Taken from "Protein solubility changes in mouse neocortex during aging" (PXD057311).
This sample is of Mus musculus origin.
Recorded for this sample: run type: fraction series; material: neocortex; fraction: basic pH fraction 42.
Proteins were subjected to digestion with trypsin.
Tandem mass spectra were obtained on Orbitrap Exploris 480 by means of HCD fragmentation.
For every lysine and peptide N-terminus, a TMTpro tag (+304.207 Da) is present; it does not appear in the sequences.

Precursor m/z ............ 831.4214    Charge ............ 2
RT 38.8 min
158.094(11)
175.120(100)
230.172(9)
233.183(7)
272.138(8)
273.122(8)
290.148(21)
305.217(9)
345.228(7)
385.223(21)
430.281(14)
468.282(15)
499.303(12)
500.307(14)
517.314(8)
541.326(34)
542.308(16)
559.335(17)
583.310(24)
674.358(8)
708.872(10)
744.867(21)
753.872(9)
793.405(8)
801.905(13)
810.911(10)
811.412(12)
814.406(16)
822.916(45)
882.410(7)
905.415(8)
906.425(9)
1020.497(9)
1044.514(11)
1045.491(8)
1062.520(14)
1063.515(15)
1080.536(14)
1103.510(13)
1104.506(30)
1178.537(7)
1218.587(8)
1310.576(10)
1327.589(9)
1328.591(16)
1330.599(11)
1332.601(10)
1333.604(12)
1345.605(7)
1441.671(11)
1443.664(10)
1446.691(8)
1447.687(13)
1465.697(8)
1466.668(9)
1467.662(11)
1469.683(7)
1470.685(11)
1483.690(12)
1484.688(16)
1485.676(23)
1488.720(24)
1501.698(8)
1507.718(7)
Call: YDQNYDIRDR, 0.99
Elemental formula: C65[13C]7H109N19[15N]2O24
Calculated mass: 1660.8130 Da
Bonds covered: 6 of 9
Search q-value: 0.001
Precursor neutral mass: 1660.828 Da
Residues whose order the peaks leave open: Q3-Y5, I7-R8
Peak assignments: 175.120 -> y1; 541.326 -> y4-H2O; 583.310 -> b2; 290.148 -> y2; 385.223 -> int DIR; 559.335 -> y4; 542.308 -> y4-NH3; 468.282 -> b1; 1103.510 -> b6; 158.094 -> y1-NH3; 1470.685 -> b9-NH3; 305.217 -> cleaved tag; 674.358 -> y5; 273.122 -> y2-NH3; 272.138 -> y2-H2O